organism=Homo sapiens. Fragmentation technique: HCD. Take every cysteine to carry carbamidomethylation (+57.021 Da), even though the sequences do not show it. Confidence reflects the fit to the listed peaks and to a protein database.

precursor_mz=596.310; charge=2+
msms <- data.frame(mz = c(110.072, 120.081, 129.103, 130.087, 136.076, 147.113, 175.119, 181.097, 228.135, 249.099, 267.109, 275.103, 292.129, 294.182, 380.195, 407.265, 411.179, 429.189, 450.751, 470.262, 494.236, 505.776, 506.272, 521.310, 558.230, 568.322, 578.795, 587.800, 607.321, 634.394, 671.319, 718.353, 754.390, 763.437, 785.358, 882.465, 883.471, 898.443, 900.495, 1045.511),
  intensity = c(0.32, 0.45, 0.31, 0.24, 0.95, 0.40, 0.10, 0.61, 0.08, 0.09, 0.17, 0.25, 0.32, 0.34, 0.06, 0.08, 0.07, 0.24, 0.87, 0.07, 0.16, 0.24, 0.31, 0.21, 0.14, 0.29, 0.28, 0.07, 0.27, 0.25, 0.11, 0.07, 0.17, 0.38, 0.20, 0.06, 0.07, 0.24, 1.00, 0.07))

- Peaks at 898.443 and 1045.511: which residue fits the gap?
  For a gap of 147.068, the match is phenylalanine (F), with residue mass 147.068.

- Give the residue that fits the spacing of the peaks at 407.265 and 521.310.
  With a residue mass of 114.043, asparagine (N) matches the gap of 114.045.

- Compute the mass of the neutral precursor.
  1190.605 Da, from (m/z − 1.00728) × 2.

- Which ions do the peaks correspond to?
  900.50 [y7]; 136.08 [imm Y]; 450.75 [y7++]; 120.08 [imm F]; 147.11 [y1]; 763.44 [y6]; 294.18 [y2]; 292.13 [b2]; 110.07 [imm H]; 506.27 [y8-NH3++]; 129.10 [y1-H2O]; 634.39 [y5]; 275.10 [b2-NH3]; 898.44 [b7]; 505.78 [y8-H2O++]; 429.19 [b3]; 130.09 [y1-NH3]; 521.31 [y4]; 785.36 [b6]; 267.11 [internal-HE]; 494.24 [internal-HEIN]; 558.23 [b4]; 671.32 [b5]; 249.10 [internal-HE-H2O]; 228.14 [internal-IN]; 407.27 [y3]; 1045.51 [b8]; 411.18 [b3-H2O]; 470.26 [internal-EINL]; 883.47 [y7-NH3]; 587.80 [precursor-NH3++]; 380.20 [internal-HEI]

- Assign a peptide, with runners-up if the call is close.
  - YQHEINLFK, probability 99%